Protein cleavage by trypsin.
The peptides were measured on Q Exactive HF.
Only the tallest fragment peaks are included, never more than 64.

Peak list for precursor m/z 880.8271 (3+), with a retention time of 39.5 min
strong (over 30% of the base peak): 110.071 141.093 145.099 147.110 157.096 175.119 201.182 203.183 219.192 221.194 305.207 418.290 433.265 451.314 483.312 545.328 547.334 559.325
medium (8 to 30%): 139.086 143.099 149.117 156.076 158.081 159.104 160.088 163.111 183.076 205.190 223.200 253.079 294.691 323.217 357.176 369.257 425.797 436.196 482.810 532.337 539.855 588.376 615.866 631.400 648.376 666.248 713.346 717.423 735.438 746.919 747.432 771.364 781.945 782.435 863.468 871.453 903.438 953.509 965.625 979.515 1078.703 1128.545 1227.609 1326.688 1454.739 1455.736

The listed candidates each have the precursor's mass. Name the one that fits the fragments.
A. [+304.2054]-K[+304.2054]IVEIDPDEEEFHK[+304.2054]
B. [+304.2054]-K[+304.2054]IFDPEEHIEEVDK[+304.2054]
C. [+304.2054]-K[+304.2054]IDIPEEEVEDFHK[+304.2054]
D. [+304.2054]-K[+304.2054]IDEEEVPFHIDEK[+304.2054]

C ([+304.2054]-K[+304.2054]IDIPEEEVEDFHK[+304.2054]). Matched b and y ions per candidate: 9 for A, 3 for B, 14 for C and 5 for D.

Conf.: confident
What each peak is:
- 110.071: imm(H)
- 294.691: y2²⁺
- 369.257: b1²⁺
- 425.797: b2²⁺
- 451.314: y1
- 483.312: b3²⁺
- 539.855: b4²⁺
- 588.376: y2
- 717.423: b7²⁺
- 735.438: y3
- 781.945: b8²⁺
- 953.509: b11²⁺
- 965.625: b3
- 979.515: y5
- 1078.703: b4